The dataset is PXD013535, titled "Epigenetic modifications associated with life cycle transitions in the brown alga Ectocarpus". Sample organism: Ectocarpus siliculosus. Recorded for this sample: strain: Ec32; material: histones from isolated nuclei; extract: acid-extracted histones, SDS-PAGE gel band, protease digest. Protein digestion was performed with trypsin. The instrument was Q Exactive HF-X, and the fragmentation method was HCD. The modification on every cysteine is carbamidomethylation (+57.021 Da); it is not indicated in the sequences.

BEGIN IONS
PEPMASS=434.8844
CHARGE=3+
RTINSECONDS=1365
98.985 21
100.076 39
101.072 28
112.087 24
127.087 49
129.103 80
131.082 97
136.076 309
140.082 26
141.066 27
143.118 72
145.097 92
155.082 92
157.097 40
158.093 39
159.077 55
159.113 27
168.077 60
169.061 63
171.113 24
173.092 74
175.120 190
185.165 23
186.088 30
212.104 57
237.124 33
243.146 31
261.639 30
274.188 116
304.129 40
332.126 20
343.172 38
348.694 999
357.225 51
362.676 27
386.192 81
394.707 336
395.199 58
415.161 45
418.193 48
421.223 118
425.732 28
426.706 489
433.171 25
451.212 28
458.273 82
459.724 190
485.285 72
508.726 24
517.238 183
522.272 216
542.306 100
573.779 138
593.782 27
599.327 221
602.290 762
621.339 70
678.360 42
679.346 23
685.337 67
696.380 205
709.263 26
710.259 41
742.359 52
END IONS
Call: VGIDNTEENRR
Match probability: 0.99
Chemical formula: C51H87N19O21
Theoretical neutral mass: 1301.6324 Da
Bonds covered: 5 of 10
From protein: fructose-bisphosphate aldolase (FBA1, D7FPZ7)
Position in protein: 102-112
Neutral mass: 1301.631 Da
Interpreted peaks: immonium R-NH3 = 112.087; a2 = 129.103; b2 = 157.097; y1-NH3 = 158.093; y1 = 175.120; y5-H2O++ = 343.172; y7-NH3++ = 451.212; y7++ = 459.724; y8-NH3++ = 508.726; y8++ = 517.238; y9++ = 573.779; y10-NH3++ = 593.782; y10++ = 602.290; y5-H2O = 685.337
Further peaks fit a co-eluting peptide: ATPGGPGVGR (2+, m/z 434.74): b2 = 173.092; y5 = 485.285; y6 = 542.306; y7 = 599.327; y8 = 696.380